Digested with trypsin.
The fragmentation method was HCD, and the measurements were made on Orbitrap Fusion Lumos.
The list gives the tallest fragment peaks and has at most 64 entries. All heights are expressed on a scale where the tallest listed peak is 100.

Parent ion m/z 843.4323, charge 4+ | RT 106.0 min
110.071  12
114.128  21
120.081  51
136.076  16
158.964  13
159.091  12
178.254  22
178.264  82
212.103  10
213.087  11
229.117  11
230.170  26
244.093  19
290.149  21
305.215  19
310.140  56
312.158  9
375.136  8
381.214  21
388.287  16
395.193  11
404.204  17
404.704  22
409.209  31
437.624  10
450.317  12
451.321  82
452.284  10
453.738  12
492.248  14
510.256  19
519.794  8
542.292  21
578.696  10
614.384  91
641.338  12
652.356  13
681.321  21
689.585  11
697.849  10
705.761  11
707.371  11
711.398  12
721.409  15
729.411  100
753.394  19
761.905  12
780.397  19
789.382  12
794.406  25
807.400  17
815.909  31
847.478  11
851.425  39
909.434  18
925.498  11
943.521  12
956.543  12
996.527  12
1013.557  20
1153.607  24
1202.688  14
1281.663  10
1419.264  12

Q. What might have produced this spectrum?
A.
#1 FSK[+304.2071]EEIDQMFAAFPPDVTGNLDYK[+304.2071] [0.99]

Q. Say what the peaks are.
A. 451.32 (y1+), 614.38 (y2+), 729.41 (y3+), 956.54 (y5+), 1013.56 (y6+), 761.91 (y11++), 925.50 (b5+), 519.79 (b6++), 1153.61 (b7+), 1281.66 (b8+), 641.34 (b8++), 780.40 (b10++), 815.91 (b11++), 851.43 (b12++), 711.40 (y3-H2O+), 996.53 (y6-NH3+), 753.39 (y11-NH3++), 697.85 (b9-H2O++), 807.40 (b11-NH3++), 213.09 (int(PD)), 229.12 (int(ID)), 244.09 (int(DQ)), 290.15 (int(FAA)), 310.14 (int(PPD)), 312.16 (int(PDV)), 375.14 (int(DQM)), 409.21 (int(PPDV)), 510.26 (int(PPDVT)), 120.08 (immonium F), 136.08 (immonium Y), 305.22 (cleaved tag)

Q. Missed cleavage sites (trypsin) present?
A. Missed sites: 1, after K3.